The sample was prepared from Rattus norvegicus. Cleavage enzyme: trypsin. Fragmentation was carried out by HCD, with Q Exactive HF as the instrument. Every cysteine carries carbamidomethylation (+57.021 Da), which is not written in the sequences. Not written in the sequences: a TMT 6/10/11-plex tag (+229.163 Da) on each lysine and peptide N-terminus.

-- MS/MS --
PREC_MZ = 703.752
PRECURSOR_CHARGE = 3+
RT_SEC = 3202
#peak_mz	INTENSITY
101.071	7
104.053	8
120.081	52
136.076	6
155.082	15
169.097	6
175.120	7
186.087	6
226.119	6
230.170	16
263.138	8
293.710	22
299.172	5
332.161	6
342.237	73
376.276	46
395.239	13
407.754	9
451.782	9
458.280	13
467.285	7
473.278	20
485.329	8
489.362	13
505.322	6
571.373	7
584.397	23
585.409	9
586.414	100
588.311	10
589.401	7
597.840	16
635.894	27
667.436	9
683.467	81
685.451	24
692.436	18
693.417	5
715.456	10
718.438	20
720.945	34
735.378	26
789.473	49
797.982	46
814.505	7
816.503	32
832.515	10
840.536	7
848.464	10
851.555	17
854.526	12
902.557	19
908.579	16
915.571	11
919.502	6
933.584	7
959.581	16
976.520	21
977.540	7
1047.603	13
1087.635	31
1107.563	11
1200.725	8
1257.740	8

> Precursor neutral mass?
The m/z less the proton mass (1.00728), all multiplied by 3, is 2108.234 Da.

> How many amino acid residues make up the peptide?
Residue count: 15.

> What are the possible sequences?
#1 ALAVTFTNFVTEPLK	99%

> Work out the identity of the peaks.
[(120.081, "imm(F)"), (230.170, "intact tag"), (293.710, "y3^2"), (376.276, "y1"), (485.329, "b3"), (489.362, "y2"), (584.397, "b4"), (586.414, "y3"), (667.436, "b5-H2O"), (685.451, "b5"), (715.456, "y4"), (814.505, "b6-H2O"), (816.503, "y5"), (832.515, "b6"), (915.571, "y6"), (1047.603, "b8")]
Apparently also in the isolation window: LFVEALGQIGPAPPLK [z=3] - y4 683.467, b4 718.438, b5 789.473, y6 851.555, b6 902.557, y7 908.579, b7 959.581, b8 1087.635, b9 1200.725, b10 1257.740